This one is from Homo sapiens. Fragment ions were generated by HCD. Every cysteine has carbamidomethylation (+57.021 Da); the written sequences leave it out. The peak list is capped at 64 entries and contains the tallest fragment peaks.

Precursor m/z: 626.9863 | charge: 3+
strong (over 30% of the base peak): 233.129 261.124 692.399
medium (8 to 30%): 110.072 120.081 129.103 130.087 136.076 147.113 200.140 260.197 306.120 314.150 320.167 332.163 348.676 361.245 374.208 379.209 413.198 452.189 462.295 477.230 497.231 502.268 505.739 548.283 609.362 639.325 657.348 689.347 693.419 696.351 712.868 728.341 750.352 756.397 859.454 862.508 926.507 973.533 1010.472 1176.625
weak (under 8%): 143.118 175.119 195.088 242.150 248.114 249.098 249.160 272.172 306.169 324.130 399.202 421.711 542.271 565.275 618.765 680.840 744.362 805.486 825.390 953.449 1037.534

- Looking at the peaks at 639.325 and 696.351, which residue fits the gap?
  Observed 57.026, residue mass 57.021, matched to glycine (G).

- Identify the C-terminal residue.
  Lysine, written K.

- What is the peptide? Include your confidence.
  1) PYLQHGEQGIM(ox)FTTLK (high)

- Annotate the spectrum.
  110.072 immonium H | 120.081 immonium F | 129.103 y1-H2O | 130.087 y1-NH3 | 136.076 immonium Y | 147.113 y1 | 195.088 internal HG | 233.129 a2 | 242.150 internal LQ | 260.197 y2 | 261.124 b2 | 306.120 internal HGE-H2O | 320.167 b5++ | 324.130 internal HGE | 348.676 b6++ | 361.245 y3 | 374.208 b3 | 379.209 internal LQH | 413.198 b7++ | 452.189 internal QHGE | 462.295 y4 | 477.230 b8++ | 502.268 b4 | 505.739 b9++ | 542.271 internal YLQH | 609.362 y5 | 639.325 b5 | 657.348 y12-CH4SO++ | 680.840 y12-NH3++ | 689.347 y12++ | 692.399 y6-CH4SO | 696.351 b6 | 756.397 y6 | 805.486 y7-CH4SO | 825.390 b7 | 862.508 y8-CH4SO | 926.507 y8 | 953.449 b8 | 1010.472 b9 | 1037.534 y9-NH3 | 1176.625 y11-CH4SO

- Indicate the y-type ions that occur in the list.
  y1, y2, y3, y4, y5, y6, y8 and y12.

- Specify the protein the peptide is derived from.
  Alsin (ALS2, Q96Q42), residues 1630 to 1645.